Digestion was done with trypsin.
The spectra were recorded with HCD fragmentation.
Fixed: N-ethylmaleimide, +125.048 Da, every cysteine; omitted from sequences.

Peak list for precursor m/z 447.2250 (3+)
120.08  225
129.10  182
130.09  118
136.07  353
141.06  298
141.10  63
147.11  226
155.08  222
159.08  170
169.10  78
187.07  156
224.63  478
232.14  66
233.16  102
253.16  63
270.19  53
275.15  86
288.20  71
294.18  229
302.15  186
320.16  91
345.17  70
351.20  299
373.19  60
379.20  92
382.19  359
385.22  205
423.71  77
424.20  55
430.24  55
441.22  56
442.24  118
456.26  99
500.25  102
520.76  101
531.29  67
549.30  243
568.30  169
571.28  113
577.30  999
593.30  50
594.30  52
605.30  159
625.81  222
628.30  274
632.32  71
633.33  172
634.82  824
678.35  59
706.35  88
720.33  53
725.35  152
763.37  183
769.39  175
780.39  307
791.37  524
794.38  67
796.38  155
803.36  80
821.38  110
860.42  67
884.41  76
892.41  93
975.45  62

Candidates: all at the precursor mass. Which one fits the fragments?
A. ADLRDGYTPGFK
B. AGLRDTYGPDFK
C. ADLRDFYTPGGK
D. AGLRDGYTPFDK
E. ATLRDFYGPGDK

Choice A, ADLRDGYTPGFK. b and y ions matched in the spectrum: 17 for A, 3 for B, 9 for C, 2 for D and 2 for E.

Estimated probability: 99%
Fragment assignments:
147.11,y1
294.18,y2
351.20,y3
224.63,y4^2
549.30,y5
275.15,y5^2
769.39,y7
884.41,y8
520.76,y9^2
577.30,y10^2
634.82,y11^2
187.07,b2
456.26,b4
571.28,b5
628.30,b6
791.37,b7
892.41,b8
129.10,y1-18
130.09,y1-17
430.24,y4-18
531.29,y5-18
568.30,y10-18^2
625.81,y11-18^2
159.08,a2
763.37,a7
441.22,precursor-18^3
155.08,PG internal
270.19,LR internal
302.15,PGF internal
385.22,DLR internal
442.24,LRDG internal
500.25,DLRD internal
120.08,imm(F)
136.07,imm(Y)